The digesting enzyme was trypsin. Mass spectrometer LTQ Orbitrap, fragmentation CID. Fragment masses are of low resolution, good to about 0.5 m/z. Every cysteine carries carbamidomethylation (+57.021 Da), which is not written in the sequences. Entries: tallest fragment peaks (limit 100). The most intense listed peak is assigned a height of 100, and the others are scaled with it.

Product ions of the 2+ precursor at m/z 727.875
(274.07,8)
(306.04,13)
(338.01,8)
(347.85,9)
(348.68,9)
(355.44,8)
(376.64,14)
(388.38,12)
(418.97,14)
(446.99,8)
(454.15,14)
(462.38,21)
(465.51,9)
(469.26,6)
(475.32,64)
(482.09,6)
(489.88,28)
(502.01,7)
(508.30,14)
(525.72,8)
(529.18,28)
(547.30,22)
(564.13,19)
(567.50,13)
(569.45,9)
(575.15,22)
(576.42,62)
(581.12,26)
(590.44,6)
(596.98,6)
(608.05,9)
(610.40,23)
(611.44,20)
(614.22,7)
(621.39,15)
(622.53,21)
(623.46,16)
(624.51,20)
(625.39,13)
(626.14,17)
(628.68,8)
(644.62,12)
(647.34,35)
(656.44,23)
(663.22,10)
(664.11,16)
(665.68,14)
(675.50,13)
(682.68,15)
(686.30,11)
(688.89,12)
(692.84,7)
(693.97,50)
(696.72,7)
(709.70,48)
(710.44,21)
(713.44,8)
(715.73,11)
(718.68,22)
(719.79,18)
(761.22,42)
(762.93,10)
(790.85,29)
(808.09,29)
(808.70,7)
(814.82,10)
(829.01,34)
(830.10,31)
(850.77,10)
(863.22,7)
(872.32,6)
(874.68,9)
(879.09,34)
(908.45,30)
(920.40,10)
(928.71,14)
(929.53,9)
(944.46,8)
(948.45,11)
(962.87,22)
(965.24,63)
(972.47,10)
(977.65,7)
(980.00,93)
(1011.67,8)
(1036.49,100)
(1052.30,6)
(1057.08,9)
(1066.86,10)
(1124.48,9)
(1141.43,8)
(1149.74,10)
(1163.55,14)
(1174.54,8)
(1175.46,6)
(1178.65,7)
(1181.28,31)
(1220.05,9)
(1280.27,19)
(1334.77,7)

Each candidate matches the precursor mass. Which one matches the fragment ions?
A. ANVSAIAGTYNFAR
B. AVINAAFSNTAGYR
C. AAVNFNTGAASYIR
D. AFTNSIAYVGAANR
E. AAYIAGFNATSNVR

Best fit: E
Matching the b and y ions to the spectrum gives 3 for A, 7 for B, 4 for C, 2 for D and 23 for E.

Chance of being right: 0.99
Fragment matches: 274.07 y2; 475.32 y4; 647.34 y6; 761.22 y7; 908.45 y8; 965.24 y9; 1036.49 y10; 575.15 y11²⁺; 306.04 b3; 418.97 b4; 489.88 b5; 693.97 b7; 808.09 b8; 879.09 b9; 1181.28 b12; 1280.27 b13; 529.18 b6-H2O; 718.68 p-H2O²⁺